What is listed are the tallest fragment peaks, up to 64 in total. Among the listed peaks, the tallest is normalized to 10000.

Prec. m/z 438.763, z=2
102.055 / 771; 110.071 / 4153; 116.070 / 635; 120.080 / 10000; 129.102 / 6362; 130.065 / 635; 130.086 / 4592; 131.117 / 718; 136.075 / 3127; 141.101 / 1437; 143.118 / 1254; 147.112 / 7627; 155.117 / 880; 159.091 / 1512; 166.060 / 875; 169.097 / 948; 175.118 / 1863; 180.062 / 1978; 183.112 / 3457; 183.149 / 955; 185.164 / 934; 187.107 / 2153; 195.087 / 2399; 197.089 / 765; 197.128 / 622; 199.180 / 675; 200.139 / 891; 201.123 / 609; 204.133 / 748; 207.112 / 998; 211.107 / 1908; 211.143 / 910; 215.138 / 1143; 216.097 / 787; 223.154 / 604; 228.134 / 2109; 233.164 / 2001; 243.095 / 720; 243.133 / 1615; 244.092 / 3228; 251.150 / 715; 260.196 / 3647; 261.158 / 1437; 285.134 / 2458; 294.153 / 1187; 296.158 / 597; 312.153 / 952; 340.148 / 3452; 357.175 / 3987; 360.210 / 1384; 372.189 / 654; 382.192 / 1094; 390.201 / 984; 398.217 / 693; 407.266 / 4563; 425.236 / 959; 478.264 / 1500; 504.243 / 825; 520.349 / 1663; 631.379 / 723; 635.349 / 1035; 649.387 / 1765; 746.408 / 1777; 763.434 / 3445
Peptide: LNEILFK
Confidence in the match: likely, 75%
Alternatives: INELIFK (unlikely, 10%); LNELLFK (unlikely, 10%)
Precursor neutral mass: 875.511 Da
Matched peaks (first sequence): immonium E at 102.055 | immonium F at 120.080 | y(1)-H2O at 129.102 | y(1)-NH3 at 130.086 | y(1) at 147.112 | a(2) at 200.139 | b(2)-NH3 at 211.107 | int EI-CO at 215.138 | int NE-CO at 216.097 | b(2) at 228.134 | int LF-CO at 233.164 | int EI at 243.133 | int NE at 244.092 | int LF at 261.158 | b(3)-NH3 at 340.148 | b(3) at 357.175 | y(3) at 407.266 | y(4) at 520.349 | y(5)-H2O at 631.379 | y(5) at 649.387 | y(6)-NH3 at 746.408 | y(6) at 763.434

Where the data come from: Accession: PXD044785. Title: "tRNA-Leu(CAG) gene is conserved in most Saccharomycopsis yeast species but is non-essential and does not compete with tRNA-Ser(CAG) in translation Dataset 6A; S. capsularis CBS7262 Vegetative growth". Derived from Saccharomycopsis capsularis. Experimental condition: strain: CBS7262; material: cells; time: vegetative growth, 3 days; medium: YPD agar. Peptides were generated by digestion with trypsin. Setup: Q Exactive, HCD.